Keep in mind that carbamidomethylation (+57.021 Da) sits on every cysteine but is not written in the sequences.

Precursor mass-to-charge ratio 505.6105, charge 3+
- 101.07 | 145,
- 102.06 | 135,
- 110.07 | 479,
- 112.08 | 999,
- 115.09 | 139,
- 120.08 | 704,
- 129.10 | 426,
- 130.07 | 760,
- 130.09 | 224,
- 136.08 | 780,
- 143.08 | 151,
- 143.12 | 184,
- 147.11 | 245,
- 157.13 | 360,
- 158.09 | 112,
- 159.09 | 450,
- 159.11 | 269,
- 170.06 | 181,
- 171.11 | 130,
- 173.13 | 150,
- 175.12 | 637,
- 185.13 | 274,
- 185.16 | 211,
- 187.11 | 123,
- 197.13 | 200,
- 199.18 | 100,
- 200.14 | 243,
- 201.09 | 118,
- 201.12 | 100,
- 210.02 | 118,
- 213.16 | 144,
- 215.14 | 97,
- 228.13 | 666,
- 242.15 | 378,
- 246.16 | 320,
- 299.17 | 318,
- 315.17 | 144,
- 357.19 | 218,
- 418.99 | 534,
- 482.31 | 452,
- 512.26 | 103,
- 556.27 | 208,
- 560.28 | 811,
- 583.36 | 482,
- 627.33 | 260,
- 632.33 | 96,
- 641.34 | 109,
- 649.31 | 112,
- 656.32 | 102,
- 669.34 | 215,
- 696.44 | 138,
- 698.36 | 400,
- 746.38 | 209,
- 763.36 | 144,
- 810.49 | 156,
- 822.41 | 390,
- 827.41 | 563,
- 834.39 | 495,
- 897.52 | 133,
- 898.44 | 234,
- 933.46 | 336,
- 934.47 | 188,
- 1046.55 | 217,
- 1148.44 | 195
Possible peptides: {"AK(fo)AAVIVANHYAMK": "85%", "(fo)-AKAAVIVANHYAMK": "5%"}
The site of the modification is ambiguous.
Modifications: formylation on K2
Calculated monoisotopic mass: 1513.8075 Da
Mass error: +1.4 ppm
Explained intensity: 28%
Protein: Variant surface glycoprotein MITAT 1.2 (P26332)
Location: 88-101
Protein's organism: Trypanosoma brucei
Measured neutral mass: 1513.810 Da
Residues whose order the peaks leave open: A1-K2, A4-V5, Y11-M13
Labelled peaks (best match):
147.11	y1+
512.26	y4+
649.31	y5+
763.36	y6+
834.39	y7+
933.46	y8+
1046.55	y9+
228.13	b2+
299.17	b3+
129.10	y1-H2O+
130.09	y1-NH3+
200.14	a2+
242.15	int. AAV
110.07	H immonium
136.08	Y immonium

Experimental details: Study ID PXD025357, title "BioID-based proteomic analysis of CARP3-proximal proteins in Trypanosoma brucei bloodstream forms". Sampled organism(s): Trypanosoma brucei. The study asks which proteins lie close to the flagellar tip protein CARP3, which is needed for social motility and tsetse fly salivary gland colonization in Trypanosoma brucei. Conditions of this sample: material: cells; time: bloodstream form. Enzymatic digestion was performed using trypsin. For these measurements the instrument was Q Exactive. Processing: isotope clusters collapsed and converted to charge 1; other peaks left as measured.